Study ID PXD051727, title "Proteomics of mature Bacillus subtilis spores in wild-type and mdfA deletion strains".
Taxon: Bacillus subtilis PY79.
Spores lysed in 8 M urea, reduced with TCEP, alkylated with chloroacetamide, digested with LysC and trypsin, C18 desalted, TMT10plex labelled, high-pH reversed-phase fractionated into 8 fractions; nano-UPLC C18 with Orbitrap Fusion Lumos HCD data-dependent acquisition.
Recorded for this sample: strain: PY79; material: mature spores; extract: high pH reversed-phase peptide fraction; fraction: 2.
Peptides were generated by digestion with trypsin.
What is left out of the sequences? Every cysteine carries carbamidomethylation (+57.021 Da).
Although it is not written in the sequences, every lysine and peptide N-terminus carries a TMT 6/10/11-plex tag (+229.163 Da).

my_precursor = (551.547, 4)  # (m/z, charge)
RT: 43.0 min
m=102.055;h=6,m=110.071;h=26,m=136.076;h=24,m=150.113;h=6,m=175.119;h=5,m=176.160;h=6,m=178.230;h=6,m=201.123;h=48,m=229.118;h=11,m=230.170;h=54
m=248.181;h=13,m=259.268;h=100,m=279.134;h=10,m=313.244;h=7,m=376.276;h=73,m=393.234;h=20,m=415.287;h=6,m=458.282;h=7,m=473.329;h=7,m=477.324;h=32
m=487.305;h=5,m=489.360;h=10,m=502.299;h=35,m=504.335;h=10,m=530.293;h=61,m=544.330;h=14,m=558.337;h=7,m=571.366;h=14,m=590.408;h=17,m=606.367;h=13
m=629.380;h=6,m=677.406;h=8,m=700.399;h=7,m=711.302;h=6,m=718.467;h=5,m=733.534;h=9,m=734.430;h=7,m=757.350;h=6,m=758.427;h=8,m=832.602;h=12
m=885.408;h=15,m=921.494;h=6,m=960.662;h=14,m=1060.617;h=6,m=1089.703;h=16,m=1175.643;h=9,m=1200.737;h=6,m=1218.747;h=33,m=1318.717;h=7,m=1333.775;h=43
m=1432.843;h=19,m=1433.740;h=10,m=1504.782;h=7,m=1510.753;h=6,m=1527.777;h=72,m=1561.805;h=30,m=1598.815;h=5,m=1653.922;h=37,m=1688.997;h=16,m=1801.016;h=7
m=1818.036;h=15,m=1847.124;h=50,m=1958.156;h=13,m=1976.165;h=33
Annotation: {"y_1 +K": 376.276, "y_2 +T": 477.324, "y_3 +E": 606.367, "y_4 +A": 677.406, "y_9": 1318.717, "b_1 +Y": 393.234, "b_2 +H": 530.293, "b_4 +LG": 700.399, "a_2": 502.299, "immonium E": 102.055, "immonium H": 110.071, "immonium Y": 136.076, "whole tag": 230.170}
Sequences that fit:
#1 YHLGANRELQDAETK	0.90
Modifications: only the fixed ones | Molecular formula: C90[13C]8H157N25[15N]2O30 | Monoisotopic mass: 2202.1799 Da | Share of listed intensity explained: 31% | Bond coverage: 8 of 14 | From protein: 2-oxoglutarate dehydrogenase E1 component (odhA, P23129)